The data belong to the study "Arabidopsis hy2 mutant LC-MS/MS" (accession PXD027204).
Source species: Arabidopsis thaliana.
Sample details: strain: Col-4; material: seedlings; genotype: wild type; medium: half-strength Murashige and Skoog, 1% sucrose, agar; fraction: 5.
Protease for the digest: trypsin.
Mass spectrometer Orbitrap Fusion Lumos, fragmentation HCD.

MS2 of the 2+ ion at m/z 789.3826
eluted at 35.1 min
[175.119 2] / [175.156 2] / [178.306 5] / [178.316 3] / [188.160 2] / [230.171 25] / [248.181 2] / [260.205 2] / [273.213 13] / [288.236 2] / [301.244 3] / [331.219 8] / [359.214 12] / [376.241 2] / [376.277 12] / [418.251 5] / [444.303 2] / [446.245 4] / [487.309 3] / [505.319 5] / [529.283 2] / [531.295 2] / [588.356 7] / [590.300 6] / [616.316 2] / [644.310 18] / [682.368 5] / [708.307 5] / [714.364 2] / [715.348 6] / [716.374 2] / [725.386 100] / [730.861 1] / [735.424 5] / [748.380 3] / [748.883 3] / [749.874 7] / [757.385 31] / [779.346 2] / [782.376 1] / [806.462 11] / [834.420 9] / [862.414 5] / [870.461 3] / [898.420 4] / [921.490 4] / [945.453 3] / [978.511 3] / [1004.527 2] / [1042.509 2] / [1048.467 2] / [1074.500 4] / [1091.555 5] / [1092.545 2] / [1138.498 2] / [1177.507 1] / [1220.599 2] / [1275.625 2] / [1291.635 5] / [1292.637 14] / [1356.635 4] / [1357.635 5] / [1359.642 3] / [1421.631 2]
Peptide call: [+229.1629]-ESM[+15.9949]DAFM[+15.9949]EK[+229.1629] [highly likely, 90%]
Calculated monoisotopic mass: 1576.7519 Da
Precursor mass error: -0.8 ppm
Identified fragments:
m/z 230.171: whole tag
m/z 331.219: a(1)
m/z 359.214: b(1)
m/z 376.277: y(1)
m/z 418.251: a(2)
m/z 446.245: b(2)
m/z 487.309: y(2)-H2O
m/z 505.319: y(2)
m/z 529.283: b(3)-CH4SO
m/z 588.356: y(3)-CH4SO
m/z 644.310: b(4)-CH4SO
m/z 708.307: b(4)
m/z 715.348: b(5)-CH4SO
m/z 735.424: y(4)-CH4SO
m/z 757.385: precursor-CH4SO²⁺
m/z 779.346: b(5)
m/z 806.462: y(5)-CH4SO
m/z 862.414: b(6)-CH4SO
m/z 870.461: y(5)
m/z 921.490: y(6)-CH4SO
m/z 1138.498: b(8)-CH4SO